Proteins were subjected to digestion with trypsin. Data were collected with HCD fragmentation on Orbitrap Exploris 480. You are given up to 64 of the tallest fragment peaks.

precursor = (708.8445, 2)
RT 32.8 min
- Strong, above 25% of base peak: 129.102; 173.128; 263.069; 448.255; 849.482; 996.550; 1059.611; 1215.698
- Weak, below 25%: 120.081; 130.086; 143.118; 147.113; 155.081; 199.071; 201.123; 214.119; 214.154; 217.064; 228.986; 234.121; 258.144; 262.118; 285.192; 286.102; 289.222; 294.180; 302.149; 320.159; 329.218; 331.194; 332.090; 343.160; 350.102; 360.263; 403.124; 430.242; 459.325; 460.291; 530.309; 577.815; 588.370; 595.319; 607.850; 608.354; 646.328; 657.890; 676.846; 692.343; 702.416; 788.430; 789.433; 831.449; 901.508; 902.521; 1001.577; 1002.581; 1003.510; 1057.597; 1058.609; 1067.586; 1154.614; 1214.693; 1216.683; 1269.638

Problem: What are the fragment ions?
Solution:
mz,ion
263.069,b2
996.550,y8
129.102,y1-H2O
849.482,y7
1067.586,y9
1154.614,y10
120.081,imm. F
702.416,y6
360.263,y3
403.124,b4-H2O
289.222,y2
350.102,b3
332.090,b3-H2O
147.113,y1
199.071,b2-CH4SO
459.325,y4
286.102,b3-CH4SO
676.846,prec-CH4SO^2
577.815,y10^2
588.370,y5
1269.638,y11
343.160,int. NEV
130.086,y1-NH3

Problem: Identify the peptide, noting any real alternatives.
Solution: M(ox)DSAFFNEVAK(me)K
Est. probability: 90%

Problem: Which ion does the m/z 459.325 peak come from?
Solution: You are looking at y4 at m/z 459.325, which corresponds to the last 4 residues (VAKK), charge 1+.

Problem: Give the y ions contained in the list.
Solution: y1, y2, y3, y4, y5, y6, y7, y8, y9, y10 and y11.